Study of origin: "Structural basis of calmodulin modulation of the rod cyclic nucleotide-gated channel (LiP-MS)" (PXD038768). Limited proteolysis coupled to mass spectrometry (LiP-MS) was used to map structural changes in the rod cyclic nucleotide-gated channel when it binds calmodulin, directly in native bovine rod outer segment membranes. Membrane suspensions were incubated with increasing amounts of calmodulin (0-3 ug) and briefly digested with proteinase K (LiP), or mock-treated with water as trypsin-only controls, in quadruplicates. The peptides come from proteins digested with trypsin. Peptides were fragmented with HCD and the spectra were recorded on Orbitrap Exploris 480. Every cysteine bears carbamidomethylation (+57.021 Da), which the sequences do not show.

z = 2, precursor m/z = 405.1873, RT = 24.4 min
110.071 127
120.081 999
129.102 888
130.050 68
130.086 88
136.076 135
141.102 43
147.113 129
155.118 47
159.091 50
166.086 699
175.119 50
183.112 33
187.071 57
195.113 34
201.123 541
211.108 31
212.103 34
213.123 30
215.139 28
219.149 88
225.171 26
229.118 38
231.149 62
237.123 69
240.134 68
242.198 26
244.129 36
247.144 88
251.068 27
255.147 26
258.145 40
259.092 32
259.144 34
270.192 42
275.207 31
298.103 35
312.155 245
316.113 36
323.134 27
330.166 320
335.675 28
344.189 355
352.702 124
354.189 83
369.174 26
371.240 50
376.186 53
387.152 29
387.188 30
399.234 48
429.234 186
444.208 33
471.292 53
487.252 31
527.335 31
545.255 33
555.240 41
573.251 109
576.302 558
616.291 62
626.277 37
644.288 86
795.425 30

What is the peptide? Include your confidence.
1. KEEGEAF (confidence 0.95)

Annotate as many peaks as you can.
- 120.081: Imm-F
- 166.086: y1
- 237.123: y2
- 240.134: b2-H2O
- 258.145: b2
- 298.103: int. EEG-H2O
- 316.113: int. EEG
- 369.174: b3-H2O
- 387.152: int. EGEA
- 387.188: b3
- 444.208: b4
- 545.255: a5
- 555.240: b5-H2O
- 573.251: b5
- 616.291: a6
- 626.277: b6-H2O
- 644.288: b6

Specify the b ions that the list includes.
b2, b3, b4, b5 and b6.